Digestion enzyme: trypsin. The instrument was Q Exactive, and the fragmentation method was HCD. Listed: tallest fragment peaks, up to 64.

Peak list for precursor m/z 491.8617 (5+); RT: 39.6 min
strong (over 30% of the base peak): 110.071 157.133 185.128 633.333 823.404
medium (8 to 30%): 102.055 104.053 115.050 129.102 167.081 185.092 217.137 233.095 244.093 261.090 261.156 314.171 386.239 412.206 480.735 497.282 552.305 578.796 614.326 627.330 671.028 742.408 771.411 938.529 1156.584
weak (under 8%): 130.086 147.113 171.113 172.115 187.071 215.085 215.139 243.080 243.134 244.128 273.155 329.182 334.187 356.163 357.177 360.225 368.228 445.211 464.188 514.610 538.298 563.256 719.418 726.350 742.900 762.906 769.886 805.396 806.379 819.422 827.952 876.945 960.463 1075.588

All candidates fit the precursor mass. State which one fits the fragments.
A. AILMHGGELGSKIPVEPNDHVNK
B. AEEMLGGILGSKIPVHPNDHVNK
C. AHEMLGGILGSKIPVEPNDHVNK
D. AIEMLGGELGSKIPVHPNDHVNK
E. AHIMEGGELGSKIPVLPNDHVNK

It's D: AIEMLGGELGSKIPVHPNDHVNK. Series b and y, matched ions: 8 for A, 16 for B, 7 for C, 22 for D and 7 for E.

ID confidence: almost certain
Peak labels:
102.06 immonium E
104.05 immonium M
110.07 immonium H
115.05 internal GG
129.10 y1-H2O
130.09 y1-NH3
147.11 y1
157.13 a2
171.11 internal LG
185.13 b2
187.07 internal GE
215.14 internal IE-CO
233.10 internal EM-CO
243.08 internal EM-H2O
243.13 internal IE
244.09 internal GGE
244.13 y2-NH3
261.09 internal EM
261.16 y2
273.16 internal GSK
314.17 b3
334.19 internal PVH
357.18 internal LGGE
360.23 y3
386.24 internal LGSK
412.21 y7^2
445.21 b4
464.19 internal HPND
480.74 y8^2
497.28 y4
514.61 y14^3
552.31 y15^3
563.26 internal PNDHV
578.80 y10^2
614.33 y17^3
633.33 y18^3
671.03 y19^3
726.35 y6
742.90 y13^2
771.41 y14^2
805.40 y7-H2O
806.38 y7-NH3
823.40 y7
827.95 y15^2
960.46 y8
1156.58 y10